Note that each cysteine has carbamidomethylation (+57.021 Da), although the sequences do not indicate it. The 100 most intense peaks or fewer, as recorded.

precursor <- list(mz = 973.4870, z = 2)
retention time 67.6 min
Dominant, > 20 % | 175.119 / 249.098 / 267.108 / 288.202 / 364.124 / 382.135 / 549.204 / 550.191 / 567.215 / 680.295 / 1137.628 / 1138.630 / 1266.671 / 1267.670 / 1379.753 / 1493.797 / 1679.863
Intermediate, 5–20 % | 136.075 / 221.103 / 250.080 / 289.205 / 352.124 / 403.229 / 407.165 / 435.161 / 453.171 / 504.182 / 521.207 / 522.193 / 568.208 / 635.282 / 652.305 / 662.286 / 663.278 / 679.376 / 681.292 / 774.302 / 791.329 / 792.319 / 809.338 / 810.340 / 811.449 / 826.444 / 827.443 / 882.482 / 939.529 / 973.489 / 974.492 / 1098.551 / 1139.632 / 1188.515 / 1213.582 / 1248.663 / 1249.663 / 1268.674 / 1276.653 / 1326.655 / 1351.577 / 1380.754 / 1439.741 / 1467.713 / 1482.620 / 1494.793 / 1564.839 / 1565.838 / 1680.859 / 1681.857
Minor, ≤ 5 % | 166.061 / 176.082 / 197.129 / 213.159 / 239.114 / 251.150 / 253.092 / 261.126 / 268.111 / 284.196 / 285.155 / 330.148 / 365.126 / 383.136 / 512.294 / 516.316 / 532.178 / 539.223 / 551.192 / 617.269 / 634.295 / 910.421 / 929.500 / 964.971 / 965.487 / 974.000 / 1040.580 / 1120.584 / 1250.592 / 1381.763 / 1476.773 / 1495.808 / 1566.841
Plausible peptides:
1. EHDANIEPTIFYLDIR, probability 99%
PTMs: none
Monoisotopic mass: 1944.9581 Da
Cleavages seen: 14 of 15
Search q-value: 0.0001
Observed mass: 1944.959 Da
Residues whose order the peaks leave open: E1-H2
Peak identities: 175.119 -> y1; 288.202 -> y2; 403.229 -> y3; 516.316 -> y4; 679.376 -> y5; 826.444 -> y6; 939.529 -> y7; 1040.580 -> y8; 1137.628 -> y9; 1266.671 -> y10; 1379.753 -> y11; 1493.797 -> y12; 1564.839 -> y13; 1679.863 -> y14; 267.108 -> b2; 382.135 -> b3; 453.171 -> b4; 567.215 -> b5; 680.295 -> b6; 809.338 -> b7; 634.295 -> b11^2; 1248.663 -> y10-18; 1476.773 -> y12-17; 249.098 -> b2-18; 364.124 -> b3-18; 435.161 -> b4-18; 549.204 -> b5-18; 550.191 -> b5-17; 662.286 -> b6-18; 663.278 -> b6-17; 791.329 -> b7-18; 792.319 -> b7-17; 239.114 -> a2; 539.223 -> a5; 652.305 -> a6; 964.971 -> precursor-17^2; 973.489 -> precursor^2; 253.092 -> internal HD; 136.075 -> imm(Y); 268.111 -> b2 M+1; 289.205 -> y2 M+1; 365.126 -> b3-18 M+1; 383.136 -> b3 M+1; 551.192 -> b5-17 M+1; 681.292 -> b6 M+1; 810.340 -> b7 M+1; 827.443 -> y6 M+1; 1138.630 -> y9 M+1; 1139.632 -> y9 M+2; 1249.663 -> y10-18 M+1; 1267.670 -> y10 M+1; 1268.674 -> y10 M+2; 1380.754 -> y11 M+1; 1381.763 -> y11 M+2; 1494.793 -> y12 M+1; 1495.808 -> y12 M+2; 1565.838 -> y13 M+1; 1566.841 -> y13 M+2; 1680.859 -> y14 M+1; 1681.857 -> y14 M+2

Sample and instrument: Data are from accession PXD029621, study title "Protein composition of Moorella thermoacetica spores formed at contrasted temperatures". Origin (species): Moorella thermoacetica ATCC 39073. Experimental condition: strain: ATCC 39073; material: spores; treatment: sporulation at 55 °C; medium: meat liver agar; extract: total spore protein extract. The protease here was trypsin. How were the spectra acquired? On Exactive Plus, using HCD.